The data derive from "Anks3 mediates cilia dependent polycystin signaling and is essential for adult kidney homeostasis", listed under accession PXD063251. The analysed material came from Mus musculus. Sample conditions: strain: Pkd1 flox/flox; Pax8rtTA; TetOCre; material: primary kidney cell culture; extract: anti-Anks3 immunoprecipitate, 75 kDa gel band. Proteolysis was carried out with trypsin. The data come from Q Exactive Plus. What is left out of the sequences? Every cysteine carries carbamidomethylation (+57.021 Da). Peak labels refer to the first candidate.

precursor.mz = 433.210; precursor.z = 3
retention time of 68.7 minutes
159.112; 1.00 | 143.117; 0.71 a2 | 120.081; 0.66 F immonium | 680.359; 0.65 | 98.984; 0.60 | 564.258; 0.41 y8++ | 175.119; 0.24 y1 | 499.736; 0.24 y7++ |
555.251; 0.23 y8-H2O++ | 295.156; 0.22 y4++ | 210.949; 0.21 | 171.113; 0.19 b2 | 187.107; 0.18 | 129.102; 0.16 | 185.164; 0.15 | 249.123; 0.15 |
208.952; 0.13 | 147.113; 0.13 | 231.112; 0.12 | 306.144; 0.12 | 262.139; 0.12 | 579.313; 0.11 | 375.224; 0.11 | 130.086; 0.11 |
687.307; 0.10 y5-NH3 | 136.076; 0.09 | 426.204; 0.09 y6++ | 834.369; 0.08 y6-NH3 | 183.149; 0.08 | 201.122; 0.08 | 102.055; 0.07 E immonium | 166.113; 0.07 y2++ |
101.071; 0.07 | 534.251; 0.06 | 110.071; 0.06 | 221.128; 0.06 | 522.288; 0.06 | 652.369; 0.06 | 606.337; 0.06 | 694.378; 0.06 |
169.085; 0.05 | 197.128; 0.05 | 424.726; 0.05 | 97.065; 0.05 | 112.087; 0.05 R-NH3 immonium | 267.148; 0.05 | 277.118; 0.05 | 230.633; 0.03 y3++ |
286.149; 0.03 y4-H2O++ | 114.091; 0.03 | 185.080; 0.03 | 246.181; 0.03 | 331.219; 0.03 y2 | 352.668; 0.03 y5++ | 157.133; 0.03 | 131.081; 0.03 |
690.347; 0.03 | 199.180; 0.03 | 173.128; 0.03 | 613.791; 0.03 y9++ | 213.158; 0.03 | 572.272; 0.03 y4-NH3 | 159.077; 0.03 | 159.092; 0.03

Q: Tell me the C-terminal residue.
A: Arginine, R.

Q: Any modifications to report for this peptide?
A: No, none to report.

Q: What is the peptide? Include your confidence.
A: AVEFFDEERR
Confidence: confident, 99%

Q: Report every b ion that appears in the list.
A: b2.